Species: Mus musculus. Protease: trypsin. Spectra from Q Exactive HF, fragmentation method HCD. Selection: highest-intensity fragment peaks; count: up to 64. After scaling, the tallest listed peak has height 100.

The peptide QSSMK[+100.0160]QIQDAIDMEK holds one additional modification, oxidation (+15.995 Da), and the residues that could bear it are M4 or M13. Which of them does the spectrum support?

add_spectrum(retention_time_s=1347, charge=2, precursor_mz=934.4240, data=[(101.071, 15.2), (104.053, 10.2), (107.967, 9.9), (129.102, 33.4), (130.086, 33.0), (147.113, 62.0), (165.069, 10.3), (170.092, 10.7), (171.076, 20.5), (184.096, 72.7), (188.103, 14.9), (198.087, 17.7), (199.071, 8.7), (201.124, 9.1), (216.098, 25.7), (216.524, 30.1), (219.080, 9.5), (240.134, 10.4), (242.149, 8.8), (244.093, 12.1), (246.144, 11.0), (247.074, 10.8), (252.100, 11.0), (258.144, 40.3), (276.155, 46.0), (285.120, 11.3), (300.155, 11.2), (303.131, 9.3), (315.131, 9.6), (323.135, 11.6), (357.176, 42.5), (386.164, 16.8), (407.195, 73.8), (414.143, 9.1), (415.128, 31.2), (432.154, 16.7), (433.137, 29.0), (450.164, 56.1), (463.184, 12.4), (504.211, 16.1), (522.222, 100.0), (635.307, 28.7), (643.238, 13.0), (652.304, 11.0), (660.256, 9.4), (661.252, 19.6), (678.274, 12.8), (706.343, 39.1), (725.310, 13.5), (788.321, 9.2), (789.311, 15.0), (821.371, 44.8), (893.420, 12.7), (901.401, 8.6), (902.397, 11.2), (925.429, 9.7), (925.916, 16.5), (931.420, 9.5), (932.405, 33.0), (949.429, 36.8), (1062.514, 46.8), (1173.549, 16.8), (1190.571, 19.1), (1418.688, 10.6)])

ion(s): y3 at 407.195, b4 at 450.164 and y4 at 522.222 | fits: M4 | does not fit: M13. It sits on M4: QSSM[+15.9949]K[+100.0160]QIQDAIDMEK.

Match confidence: confident, 99%
Fragment matches:
m/z 522.22: y4
m/z 407.20: y3
m/z 147.11: y1
m/z 450.16: b4
m/z 1062.51: y9
m/z 276.16: y2
m/z 821.37: y7
m/z 357.18: internal K[+100.0160]Q
m/z 258.14: y2-H2O
m/z 706.34: y6
m/z 949.43: y8
m/z 129.10: y1-H2O
m/z 932.41: y8-NH3
m/z 130.09: y1-NH3
m/z 433.14: b4-NH3
m/z 635.31: y5
m/z 216.10: b2
m/z 661.25: b5-NH3
m/z 1190.57: y10
m/z 198.09: b2-H2O
m/z 386.16: b4-CH4SO
m/z 1173.55: y10-NH3
m/z 432.15: b4-H2O
m/z 925.92: prec-NH3++
m/z 504.21: y4-H2O
m/z 101.07: a1
m/z 789.31: b6-NH3
m/z 188.10: a2
m/z 678.27: b5
m/z 463.18: internal SM[+15.9949]K[+100.0160]
m/z 244.09: internal QD
m/z 285.12: b3-H2O
m/z 902.40: b7-NH3
m/z 300.16: internal DAI
m/z 247.07: internal DM
m/z 1418.69: y11
m/z 104.05: imm M
m/z 315.13: internal QDA
m/z 931.42: y8-H2O
m/z 219.08: internal DM-CO
m/z 303.13: b3
m/z 788.32: b6-H2O
m/z 242.15: internal QI
m/z 199.07: b2-NH3
m/z 901.40: b7-H2O